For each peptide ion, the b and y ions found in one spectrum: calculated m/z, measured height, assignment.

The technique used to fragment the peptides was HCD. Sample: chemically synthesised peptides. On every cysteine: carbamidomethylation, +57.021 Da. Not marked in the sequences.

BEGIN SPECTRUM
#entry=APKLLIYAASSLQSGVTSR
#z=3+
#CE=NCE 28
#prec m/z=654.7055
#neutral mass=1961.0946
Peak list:
* 169.097 : 2 b2
* 175.119 : 4 y1
* 262.151 : 6 y2
* 297.192 : 3 b3
* 363.199 : 19 y3
* 367.693 : 7 y7++
* 400.257 : 2 b7++
* 410.276 : 4 b4
* 424.235 : 5 y8++
* 435.776 : 17 b8++
* 462.267 : 9 y4
* 467.751 : 1 y9++
* 471.295 : 11 b9++
* 511.267 : 2 y10++
* 514.811 : 4 b10++
* 519.289 : 45 y5
* 523.360 : 10 b5
* 606.321 : 96 y6
* 614.869 : 2 b12++
* 636.444 : 23 b6
* 678.898 : 3 b13++
* 722.414 : 2 b14++
* 734.379 : 100 y7
* 799.508 : 18 b7
* 847.463 : 27 y8
* 870.545 : 20 b8
* 897.510 : 1 y17++
* 934.495 : 23 y9
* 941.582 : 17 b9
* 1021.527 : 24 y10
* 1028.614 : 7 b10
* 1092.564 : 10 y11
* 1115.646 : 7 b11
* 1163.601 : 3 y12
* 1228.730 : 3 b12
END SPECTRUM

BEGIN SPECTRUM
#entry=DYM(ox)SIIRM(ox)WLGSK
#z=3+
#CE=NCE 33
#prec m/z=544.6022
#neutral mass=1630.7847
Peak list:
* 147.113 : 23 y1
* 234.145 : 16 y2
* 279.098 : 18 b2
* 291.166 : 33 y3
* 404.250 : 11 y4
* 426.133 : 19 b3
* 447.237 : 11 y7++
* 503.779 : 22 y8++
* 560.321 : 16 y9++
* 603.837 : 100 y10++
* 677.354 : 96 y11++
* 737.365 : 3 y6
* 893.466 : 3 y7
END SPECTRUM

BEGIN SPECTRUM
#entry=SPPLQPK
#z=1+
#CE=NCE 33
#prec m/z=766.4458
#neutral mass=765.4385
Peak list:
* 147.113 : 4 y1
* 185.092 : 34 b2
* 244.166 : 18 y2
* 282.145 : 24 b3
* 372.224 : 10 y3
* 395.229 : 36 b4
* 523.287 : 100 b5
* 582.361 : 18 y5
* 620.340 : 3 b6
* 679.414 : 20 y6
END SPECTRUM

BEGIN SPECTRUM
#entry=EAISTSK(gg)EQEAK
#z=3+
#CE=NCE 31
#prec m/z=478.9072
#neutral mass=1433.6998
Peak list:
* 147.113 : 28 y1
* 201.087 : 24 b2
* 218.150 : 54 y2
* 314.171 : 3 b3
* 347.193 : 19 y3
* 401.203 : 3 b4
* 423.719 : 23 y6++
* 467.235 : 83 y7++
* 475.251 : 33 y4
* 480.735 : 2 b8++
* 517.759 : 51 y8++
* 561.275 : 100 y9++
* 604.294 : 77 y5
* 617.817 : 12 y10++
* 653.336 : 1 y11++
* 846.432 : 24 y6
* 933.464 : 45 y7
* 1034.511 : 9 y8
* 1121.543 : 9 y9
END SPECTRUM

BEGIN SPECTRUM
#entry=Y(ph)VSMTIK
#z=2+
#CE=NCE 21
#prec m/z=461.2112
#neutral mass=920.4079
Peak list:
* 147.113 : 14 y1
* 260.197 : 6 y2
* 343.105 : 28 b2
* 361.245 : 7 y3
* 430.137 : 4 b3
* 492.285 : 7 y4
* 579.317 : 100 y5
* 662.226 : 1 b5
* 678.385 : 4 y6
END SPECTRUM

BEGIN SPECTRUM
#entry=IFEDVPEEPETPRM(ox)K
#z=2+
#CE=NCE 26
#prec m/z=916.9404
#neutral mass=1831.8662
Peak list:
* 261.160 : 12 b2
* 390.202 : 4 b3
* 505.229 : 27 b4
* 547.302 : 12 y4
* 604.298 : 27 b5
* 615.295 : 31 y10++
* 648.350 : 8 y5
* 664.829 : 23 y11++
* 722.343 : 4 y12++
* 786.864 : 8 y13++
* 860.398 : 8 y14++
* 874.445 : 31 y7
* 959.436 : 8 b8
* 1003.488 : 8 y8
* 1229.583 : 100 y10
END SPECTRUM

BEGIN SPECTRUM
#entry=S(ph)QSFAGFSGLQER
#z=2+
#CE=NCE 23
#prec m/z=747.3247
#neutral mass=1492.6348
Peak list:
* 175.119 : 7 y1
* 296.064 : 25 b2
* 304.162 : 10 y2
* 383.096 : 18 b3
* 432.220 : 13 y3
* 530.165 : 12 b4
* 545.304 : 4 y4
* 599.796 : 5 y11++
* 601.202 : 17 b5
* 602.326 : 27 y5
* 658.223 : 1 b6
* 689.358 : 77 y6
* 805.292 : 5 b7
* 836.426 : 26 y7
* 892.324 : 2 b8
* 893.448 : 100 y8
* 964.485 : 96 y9
* 1062.429 : 3 b10
* 1111.553 : 38 y10
* 1190.488 : 2 b11
* 1198.585 : 29 y11
* 1319.530 : 2 b12
END SPECTRUM

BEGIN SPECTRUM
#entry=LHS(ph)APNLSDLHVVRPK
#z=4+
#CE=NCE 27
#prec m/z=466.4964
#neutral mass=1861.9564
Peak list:
* 147.113 : 7 y1
* 244.166 : 6 y2
* 245.096 : 2 b4++
* 251.150 : 14 b2
* 293.623 : 2 b5++
* 350.644 : 6 b6++
* 350.873 : 4 y9+++
* 368.235 : 19 y6++
* 388.568 : 3 y10+++
* 400.267 : 4 y3
* 418.149 : 5 b3
* 424.777 : 30 y7++
* 458.933 : 6 y12+++
* 482.290 : 51 y8++
* 489.186 : 21 b4
* 499.335 : 16 y4
* 525.806 : 100 y9++
* 582.348 : 49 y10++
* 598.404 : 20 y5
* 639.370 : 16 y11++
* 700.281 : 34 b6
* 735.462 : 9 y6
END SPECTRUM

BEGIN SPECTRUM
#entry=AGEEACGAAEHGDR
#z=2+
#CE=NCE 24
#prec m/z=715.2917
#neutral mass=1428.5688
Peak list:
* 129.066 : 5 b2
* 175.119 : 20 y1
* 258.108 : 23 b3
* 290.146 : 5 y2
* 347.167 : 39 y3
* 387.151 : 33 b4
* 458.188 : 31 b5
* 484.226 : 48 y4
* 486.701 : 15 y9++
* 522.220 : 35 y10++
* 586.741 : 52 y11++
* 613.269 : 37 y5
* 618.219 : 21 b6
* 651.262 : 28 y12++
* 675.240 : 9 b7
* 679.773 : 28 y13++
* 684.306 : 52 y6
* 746.277 : 21 b8
* 755.343 : 19 y7
* 812.365 : 94 y8
* 817.315 : 14 b9
* 946.357 : 17 b10
* 972.395 : 100 y9
* 1043.432 : 49 y10
* 1083.416 : 24 b11
* 1140.438 : 5 b12
* 1172.475 : 11 y11
* 1255.464 : 24 b13
END SPECTRUM

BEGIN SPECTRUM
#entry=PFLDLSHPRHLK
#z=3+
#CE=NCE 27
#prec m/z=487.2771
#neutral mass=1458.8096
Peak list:
* 147.113 : 6 y1
* 245.128 : 26 b2
* 260.197 : 3 y2
* 325.708 : 5 y5++
* 358.213 : 3 b3
* 394.238 : 6 y6++
* 397.256 : 1 y3
* 405.711 : 4 b7++
* 437.754 : 4 y7++
* 473.239 : 7 b4
* 494.296 : 22 y8++
* 551.809 : 27 y9++
* 600.817 : 7 b10++
* 608.352 : 100 y10++
* 650.410 : 25 y5
* 657.359 : 5 b11++
* 681.886 : 91 y11++
* 787.469 : 5 y6
* 874.501 : 3 y7
* 1102.612 : 3 y9
END SPECTRUM

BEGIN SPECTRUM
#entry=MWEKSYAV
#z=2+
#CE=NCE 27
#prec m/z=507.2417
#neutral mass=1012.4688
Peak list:
* 118.086 : 36 y1
* 189.123 : 23 y2
* 318.127 : 40 b2
* 447.170 : 8 b3
* 567.314 : 20 y5
* 696.356 : 100 y6
* 825.360 : 11 b6
* 882.436 : 66 y7
* 896.397 : 34 b7
END SPECTRUM

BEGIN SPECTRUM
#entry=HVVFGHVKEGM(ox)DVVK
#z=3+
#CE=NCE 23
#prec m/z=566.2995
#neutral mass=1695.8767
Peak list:
* 147.113 : 7 y1
* 237.135 : 42 b2
* 246.181 : 3 y2
* 339.180 : 19 b6++
* 388.714 : 12 b7++
* 452.761 : 7 b8++
* 461.239 : 5 y8++
* 510.773 : 7 y9++
* 664.333 : 5 y6
* 676.824 : 7 b12++
* 677.352 : 17 b6
* 681.348 : 15 y12++
* 726.359 : 14 b13++
* 730.882 : 100 y13++
* 775.893 : 17 b14++
* 780.416 : 39 y14++
* 793.376 : 7 y7
* 921.471 : 14 y8
END SPECTRUM

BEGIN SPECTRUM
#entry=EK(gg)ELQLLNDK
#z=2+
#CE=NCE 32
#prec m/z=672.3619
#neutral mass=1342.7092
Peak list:
* 147.113 : 22 y1
* 262.140 : 43 y2
* 372.188 : 24 b2
* 376.183 : 100 y3
* 489.267 : 86 y4
* 501.230 : 18 b3
* 602.351 : 87 y5
* 607.841 : 10 y9++
* 614.314 : 4 b4
* 730.409 : 47 y6
* 742.373 : 4 b5
* 843.493 : 56 y7
* 855.457 : 5 b6
* 968.541 : 3 b7
* 972.536 : 73 y8
END SPECTRUM